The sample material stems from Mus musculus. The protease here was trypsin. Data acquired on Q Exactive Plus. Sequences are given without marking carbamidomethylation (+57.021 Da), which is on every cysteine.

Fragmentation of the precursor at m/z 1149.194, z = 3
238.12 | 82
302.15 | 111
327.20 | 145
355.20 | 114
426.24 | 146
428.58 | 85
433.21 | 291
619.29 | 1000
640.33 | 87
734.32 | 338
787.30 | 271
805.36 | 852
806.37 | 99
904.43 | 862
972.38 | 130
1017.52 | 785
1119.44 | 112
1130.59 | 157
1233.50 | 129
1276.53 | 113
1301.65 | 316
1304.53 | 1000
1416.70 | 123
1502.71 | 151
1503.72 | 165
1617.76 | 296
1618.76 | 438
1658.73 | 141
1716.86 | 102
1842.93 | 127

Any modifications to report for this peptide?
Yep: deamidation on N8.

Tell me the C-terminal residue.
R = arginine.

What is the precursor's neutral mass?
Multiplying (m/z − 1.00728) by 3 gives a neutral mass of 3444.560 Da.

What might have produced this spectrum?
FGSHGEGN[+0.9840]GQFNAPTGVAVDSNGNIIVADWGNSR (0.85)

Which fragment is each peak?
y4 433.21
y5 619.29
y6 734.32
y7 805.36
y8 904.43
y9 1017.52
y10 1130.59
y12 1301.65
y14 1502.71
y15 1617.76
y16 1716.86
b8 787.30
b10 972.38
b11 1119.44
b12 1233.50
b13 1304.53
b17 1658.73
a13 1276.53
internal-GVAV 327.20
internal-PTGV 355.20
internal-PTGVA 426.24
y14 isotope 1503.72
y15 isotope 1618.76

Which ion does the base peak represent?
mz=619.29; ion=y5; description=the last 5 residues (WGNSR), charge 1+

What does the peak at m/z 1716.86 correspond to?
The identity of the m/z 1716.86 peak is y16: the last 16 residues (VDSNGNIIVADWGNSR), charge 1+.